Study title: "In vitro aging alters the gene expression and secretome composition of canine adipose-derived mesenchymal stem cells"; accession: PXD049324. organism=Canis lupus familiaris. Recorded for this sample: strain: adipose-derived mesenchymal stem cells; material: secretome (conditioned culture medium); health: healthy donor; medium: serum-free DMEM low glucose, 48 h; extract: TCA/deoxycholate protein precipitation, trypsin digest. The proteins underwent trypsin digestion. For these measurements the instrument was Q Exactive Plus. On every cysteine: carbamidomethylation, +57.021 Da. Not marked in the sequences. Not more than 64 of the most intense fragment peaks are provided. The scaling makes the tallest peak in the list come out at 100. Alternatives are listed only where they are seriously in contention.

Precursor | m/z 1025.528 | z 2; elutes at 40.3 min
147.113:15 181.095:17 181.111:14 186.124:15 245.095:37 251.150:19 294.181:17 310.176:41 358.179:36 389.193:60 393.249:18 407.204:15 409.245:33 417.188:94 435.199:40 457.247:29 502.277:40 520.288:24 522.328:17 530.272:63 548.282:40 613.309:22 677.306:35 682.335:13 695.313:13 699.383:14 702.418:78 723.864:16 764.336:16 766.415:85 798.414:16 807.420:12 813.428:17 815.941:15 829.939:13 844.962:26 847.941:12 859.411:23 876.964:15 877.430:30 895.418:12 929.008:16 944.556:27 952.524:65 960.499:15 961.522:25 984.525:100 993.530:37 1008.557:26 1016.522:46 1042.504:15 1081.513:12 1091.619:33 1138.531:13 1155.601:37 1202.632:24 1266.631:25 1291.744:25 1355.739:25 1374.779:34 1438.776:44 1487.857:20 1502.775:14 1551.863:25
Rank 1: EPAHLM[Oxidation]SLFGGKPM[Oxidation]IVYK
Assignment confidence: firm, 99%
Lower-ranked matches: none found
PTMs: oxidation on M6 and oxidation on M14
Molecular formula: C94H148N22O25S2
Backbone bonds with an ion: 10 of 17
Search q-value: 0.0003
Measured neutral mass: 2049.041 Da
Fragment annotation:
- y1, 147.113
- int. GK, 186.124
- int. PM[Oxidation], 245.095
- int. HL, 251.150
- y2, 310.176
- int. PM[Oxidation]I, 358.179
- a4, 407.204
- y3, 409.245
- b4-H2O, 417.188
- b4, 435.199
- int. PM[Oxidation]IV, 457.247
- a5, 520.288
- y4, 522.328
- b5-H2O, 530.272
- b5, 548.282
- b6-H2O, 677.306
- b6, 695.313
- y6-CH4SO, 702.418
- b7-H2O, 764.336
- y6, 766.415
- y15-CH4SO^2+, 844.962
- y15^2+, 876.964
- b8-H2O, 877.430
- y9-CH4SO, 944.556
- parent-CH4SO^2+, 993.530
- y9, 1008.557
- parent-H2O^2+, 1016.522
- b9, 1042.504
- b10-H2O, 1081.513
- y10-CH4SO, 1091.619
- b11-H2O, 1138.531
- b12-H2O, 1266.631
- y12-CH4SO, 1291.744
- y12, 1355.739
- y13-CH4SO, 1438.776
- y13, 1502.775
- y14-CH4SO, 1551.863